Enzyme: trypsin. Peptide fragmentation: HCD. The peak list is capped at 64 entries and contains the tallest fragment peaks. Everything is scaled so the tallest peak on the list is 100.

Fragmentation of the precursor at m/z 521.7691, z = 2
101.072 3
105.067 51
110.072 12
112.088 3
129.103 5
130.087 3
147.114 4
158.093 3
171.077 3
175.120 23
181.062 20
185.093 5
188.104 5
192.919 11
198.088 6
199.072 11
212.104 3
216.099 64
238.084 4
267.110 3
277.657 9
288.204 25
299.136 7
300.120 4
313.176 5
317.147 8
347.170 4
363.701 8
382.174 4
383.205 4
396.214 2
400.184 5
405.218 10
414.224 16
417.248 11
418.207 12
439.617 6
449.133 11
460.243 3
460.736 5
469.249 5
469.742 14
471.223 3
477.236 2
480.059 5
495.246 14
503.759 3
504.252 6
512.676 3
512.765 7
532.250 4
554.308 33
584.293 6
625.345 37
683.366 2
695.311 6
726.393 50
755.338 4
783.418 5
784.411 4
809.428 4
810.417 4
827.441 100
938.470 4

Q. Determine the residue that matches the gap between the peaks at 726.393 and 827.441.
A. Gap 101.048: threonine (T), residue mass 101.048.

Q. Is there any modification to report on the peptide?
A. No, there is none to report.

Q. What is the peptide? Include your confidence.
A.
- SQTTAHELR (99%)

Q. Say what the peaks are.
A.
101.072,imm Q
110.072,imm H
112.088,imm R-17
158.093,y1-17
175.120,y1
188.104,a2
198.088,b2-18
199.072,b2-17
216.099,b2
267.110,int HE
277.657,y4^2
288.204,y2
299.136,b3-18
300.120,b3-17
313.176,y5^2
317.147,b3
363.701,y6^2
400.184,b4-18
405.218,y7-18^2
414.224,y7^2
417.248,y3
469.249,y8-18^2
469.742,y8-17^2
471.223,b5-18
512.765,precursor-18^2
554.308,y4
625.345,y5
726.393,y6
755.338,b7
809.428,y7-18
810.417,y7-17
827.441,y7
938.470,y8-17

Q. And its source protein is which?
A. Phospholipase D1 (PLD1, Q13393), residues 723 to 731.